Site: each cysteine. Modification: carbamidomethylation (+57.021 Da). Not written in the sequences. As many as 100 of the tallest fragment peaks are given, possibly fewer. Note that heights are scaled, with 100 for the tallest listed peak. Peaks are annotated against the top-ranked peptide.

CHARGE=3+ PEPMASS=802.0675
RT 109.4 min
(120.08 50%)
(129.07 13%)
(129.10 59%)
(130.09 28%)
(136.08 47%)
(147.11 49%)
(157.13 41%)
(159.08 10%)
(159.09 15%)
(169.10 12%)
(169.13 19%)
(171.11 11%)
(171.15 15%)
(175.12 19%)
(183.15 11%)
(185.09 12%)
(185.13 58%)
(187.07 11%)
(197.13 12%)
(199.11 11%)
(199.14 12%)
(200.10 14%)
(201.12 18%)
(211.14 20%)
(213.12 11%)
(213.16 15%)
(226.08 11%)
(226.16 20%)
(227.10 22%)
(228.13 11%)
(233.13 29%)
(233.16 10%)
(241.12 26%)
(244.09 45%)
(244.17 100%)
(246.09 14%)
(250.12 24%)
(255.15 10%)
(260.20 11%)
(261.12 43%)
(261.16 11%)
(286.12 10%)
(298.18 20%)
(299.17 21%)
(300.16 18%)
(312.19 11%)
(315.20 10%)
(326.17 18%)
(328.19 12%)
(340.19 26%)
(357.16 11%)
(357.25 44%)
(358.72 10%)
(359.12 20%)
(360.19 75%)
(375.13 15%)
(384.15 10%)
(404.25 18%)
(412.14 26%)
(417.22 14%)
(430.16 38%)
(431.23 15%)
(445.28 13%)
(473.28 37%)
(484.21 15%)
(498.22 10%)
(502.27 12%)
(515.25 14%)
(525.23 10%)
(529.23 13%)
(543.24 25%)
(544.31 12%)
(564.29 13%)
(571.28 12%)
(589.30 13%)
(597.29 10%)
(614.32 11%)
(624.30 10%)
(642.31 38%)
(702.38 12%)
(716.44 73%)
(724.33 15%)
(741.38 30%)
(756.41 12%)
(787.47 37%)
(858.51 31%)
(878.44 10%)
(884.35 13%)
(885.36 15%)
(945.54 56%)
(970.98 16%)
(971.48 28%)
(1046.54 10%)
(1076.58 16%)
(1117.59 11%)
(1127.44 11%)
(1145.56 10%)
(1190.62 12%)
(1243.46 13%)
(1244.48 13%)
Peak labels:
147.11	y1 +K
244.17	y2 +P
357.25	y3 +L
716.44	y6 +PYV
358.72	y6++
787.47	y7 +A
858.51	y8 +A
945.54	y9 +S
473.28	y9++
1076.58	y10 +M
1190.62	y11 +N
129.07	b2 +AG
244.09	b3 +D
430.16	b5 +AD
543.24	b6 +I
642.31	b7 +V
741.38	b8 +V
129.10	y1-H2O
130.09	y1-NH3
226.16	y2-H2O
226.08	b3-H2O
412.14	b5-H2O
525.23	b6-H2O
624.30	b7-H2O
515.25	a6
614.32	a7
246.09	internal GGM
300.16	internal ADI
328.19	internal DIV
359.12	internal GDAD
360.19	internal PYV
375.13	internal MEN
431.23	internal APYV
136.08	immonium Y
Peptide candidates:
1) AGDADIVVVGGMENMSAAPYVLPK - confident, 99%
PTMs: none
Chemical formula: C105H170N26O34S2
Calculated monoisotopic mass: 2403.1814 Da
Precursor mass error: -0.3 ppm
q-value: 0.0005
Measured neutral mass: 2403.181 Da
Likely interfering peptide: IAMAPMGAFGLVDNECCFNQR, charge 3, m/z 801.02; its peaks: y1 175.12, b2 185.13, y3 417.22, y4 564.29, y6 884.35, y8 1127.44

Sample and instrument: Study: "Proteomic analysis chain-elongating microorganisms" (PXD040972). The sample: organism: Clostridium kluyveri-dominated enrichment culture; material: cell pellet; medium: mineral medium. For digestion, trypsin was used. Instrument used: Q Exactive. Fragmentation used: HCD.